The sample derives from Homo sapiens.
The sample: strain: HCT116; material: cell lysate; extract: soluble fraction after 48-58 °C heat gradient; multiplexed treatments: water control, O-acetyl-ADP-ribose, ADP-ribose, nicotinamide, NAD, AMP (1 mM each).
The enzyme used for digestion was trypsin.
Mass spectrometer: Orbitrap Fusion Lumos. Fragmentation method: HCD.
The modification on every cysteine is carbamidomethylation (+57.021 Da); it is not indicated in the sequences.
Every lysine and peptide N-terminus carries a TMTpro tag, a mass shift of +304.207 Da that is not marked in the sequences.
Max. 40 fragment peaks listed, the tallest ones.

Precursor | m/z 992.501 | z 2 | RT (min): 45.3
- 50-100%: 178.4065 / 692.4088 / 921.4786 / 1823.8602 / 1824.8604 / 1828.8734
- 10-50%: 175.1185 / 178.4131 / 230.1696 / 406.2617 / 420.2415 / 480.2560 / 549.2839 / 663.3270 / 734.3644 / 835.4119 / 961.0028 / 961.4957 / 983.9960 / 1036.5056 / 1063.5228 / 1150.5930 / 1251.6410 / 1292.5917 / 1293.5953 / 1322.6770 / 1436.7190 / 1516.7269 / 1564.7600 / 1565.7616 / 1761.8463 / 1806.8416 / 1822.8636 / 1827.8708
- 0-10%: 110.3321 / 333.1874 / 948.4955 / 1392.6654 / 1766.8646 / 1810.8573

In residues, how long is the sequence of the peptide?
It has 16 residues.

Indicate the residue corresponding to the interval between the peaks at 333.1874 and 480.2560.
Delta = 147.0686; match: phenylalanine (F) (residue mass 147.0684).

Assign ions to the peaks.
175.1185 -> y1 +R, 333.1874 -> y3 +TG, 480.2560 -> y4 +F, 692.4088 -> y6 +VL, 921.4786 -> y9 +GGD, 1036.5056 -> y10 +D, 1564.7600 -> y15, 420.2415 -> b1 +D, 549.2839 -> b2 +E, 663.3270 -> b3 +N, 734.3644 -> b4 +A, 835.4119 -> b5 +T, 948.4955 -> b6 +L, 1063.5228 -> b7 +D, 1292.5917 -> b10 +GGD, 983.9960 -> p-NH3++, 1293.5953 -> b10 isotope

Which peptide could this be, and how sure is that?
DENATLDGGDVLFTGR - confident

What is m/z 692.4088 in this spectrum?
m/z 692.4088, ion y6, the last 6 residues (VLFTGR), charge 1+.

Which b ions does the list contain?
b1, b2, b3, b4, b5, b6, b7 and b10.

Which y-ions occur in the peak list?
y1, y3, y4, y6, y9, y10 and y15.

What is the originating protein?
N(G),N(G)-dimethylarginine dimethylaminohydrolase 1 (DDAH1, O94760), residues 121 to 136.